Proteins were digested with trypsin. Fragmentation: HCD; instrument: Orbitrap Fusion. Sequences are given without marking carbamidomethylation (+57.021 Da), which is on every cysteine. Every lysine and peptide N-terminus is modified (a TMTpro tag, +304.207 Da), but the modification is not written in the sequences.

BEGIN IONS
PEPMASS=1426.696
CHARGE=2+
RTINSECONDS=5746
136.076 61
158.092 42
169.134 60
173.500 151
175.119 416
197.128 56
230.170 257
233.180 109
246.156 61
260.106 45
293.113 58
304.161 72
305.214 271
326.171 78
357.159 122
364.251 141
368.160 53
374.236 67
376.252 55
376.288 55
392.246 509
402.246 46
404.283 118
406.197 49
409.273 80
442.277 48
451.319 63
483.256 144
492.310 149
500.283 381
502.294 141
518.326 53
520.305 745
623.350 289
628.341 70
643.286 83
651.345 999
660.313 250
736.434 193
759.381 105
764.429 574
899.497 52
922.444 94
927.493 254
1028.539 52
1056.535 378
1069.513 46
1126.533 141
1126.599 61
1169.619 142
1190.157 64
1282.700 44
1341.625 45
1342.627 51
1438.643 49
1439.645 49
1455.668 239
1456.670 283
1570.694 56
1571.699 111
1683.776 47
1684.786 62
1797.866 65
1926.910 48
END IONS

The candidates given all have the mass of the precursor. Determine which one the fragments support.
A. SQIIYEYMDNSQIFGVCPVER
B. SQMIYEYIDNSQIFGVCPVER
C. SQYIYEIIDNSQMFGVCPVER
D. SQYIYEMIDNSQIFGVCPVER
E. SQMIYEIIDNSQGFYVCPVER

E, that is, SQMIYEIIDNSQGFYVCPVER. Matched b and y ion counts: 7 for A, 11 for B, 7 for C, 7 for D and 20 for E.

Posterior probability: 0.99
Annotated peaks: 136.076 Imm-Y, 158.092 y_1-NH3, 169.134 int PV-CO, 175.119 y_1, 197.128 int PV, 260.106 int QM, 293.113 int YE, 304.161 y_2, 305.214 whole tag, 326.171 int PVE, 357.159 int VCP, 364.251 a_1, 368.160 int GFY, 392.246 b_1, 406.197 int IYE, 483.256 y_4-NH3, 492.310 a_2, 500.283 y_4, 502.294 b_2-H2O, 520.305 b_2, 623.350 a_3, 643.286 y_5-NH3, 651.345 b_3, 660.313 y_5, 736.434 a_4, 759.381 y_6, 764.429 b_4, 899.497 a_5, 922.444 y_7, 927.493 b_5, 1028.539 a_6, 1056.535 b_6, 1069.513 y_8, 1126.533 y_9, 1169.619 b_7, 1282.700 b_8, 1341.625 y_11, 1342.627 y_11 isotope, 1438.643 y_12-NH3, 1439.645 y_12-NH3 isotope, 1455.668 y_12, 1456.670 y_12 isotope, 1570.694 y_13, 1683.776 y_14, 1684.786 y_14 isotope